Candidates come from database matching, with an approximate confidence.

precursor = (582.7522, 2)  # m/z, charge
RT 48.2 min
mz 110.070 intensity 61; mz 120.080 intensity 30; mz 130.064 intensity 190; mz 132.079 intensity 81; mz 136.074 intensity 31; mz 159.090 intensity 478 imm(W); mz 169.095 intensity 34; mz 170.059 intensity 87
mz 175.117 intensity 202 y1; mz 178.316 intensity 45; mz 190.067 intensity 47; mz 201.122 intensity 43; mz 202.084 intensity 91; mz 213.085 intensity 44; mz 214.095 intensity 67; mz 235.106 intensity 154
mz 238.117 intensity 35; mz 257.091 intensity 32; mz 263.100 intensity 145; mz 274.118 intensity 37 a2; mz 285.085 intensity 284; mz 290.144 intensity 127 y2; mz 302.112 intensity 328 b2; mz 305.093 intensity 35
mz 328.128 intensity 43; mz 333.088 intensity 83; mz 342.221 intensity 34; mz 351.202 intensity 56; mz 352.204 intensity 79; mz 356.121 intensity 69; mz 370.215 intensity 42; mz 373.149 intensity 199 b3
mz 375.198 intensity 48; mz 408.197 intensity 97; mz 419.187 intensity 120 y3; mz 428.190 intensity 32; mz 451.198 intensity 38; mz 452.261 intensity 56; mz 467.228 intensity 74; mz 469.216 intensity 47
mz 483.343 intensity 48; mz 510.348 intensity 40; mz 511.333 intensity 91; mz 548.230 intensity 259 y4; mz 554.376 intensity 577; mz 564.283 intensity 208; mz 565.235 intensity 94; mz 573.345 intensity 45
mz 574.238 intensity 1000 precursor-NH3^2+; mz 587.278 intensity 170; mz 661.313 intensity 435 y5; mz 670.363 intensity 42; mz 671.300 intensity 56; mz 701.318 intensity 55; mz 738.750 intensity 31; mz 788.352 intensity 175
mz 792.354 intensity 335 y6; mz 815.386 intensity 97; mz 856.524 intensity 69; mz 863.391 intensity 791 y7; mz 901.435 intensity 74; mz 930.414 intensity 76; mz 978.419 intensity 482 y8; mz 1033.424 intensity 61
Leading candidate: WDAMLEEDR
Assignment confidence: 99%
Other possibilities: none close
Calculated mass: 1163.4917 Da | Bonds covered: 8 of 8 | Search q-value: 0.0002 | Stretches of unproven order: none

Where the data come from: The study covers Yarrowia lipolytica and Rhodotorula toruloides. Sample conditions: strain: IFO0880; material: cells; method: label-free data-dependent acquisition, Orbitrap Fusion Lumos. Protease used: trypsin. Fragmentation used: HCD.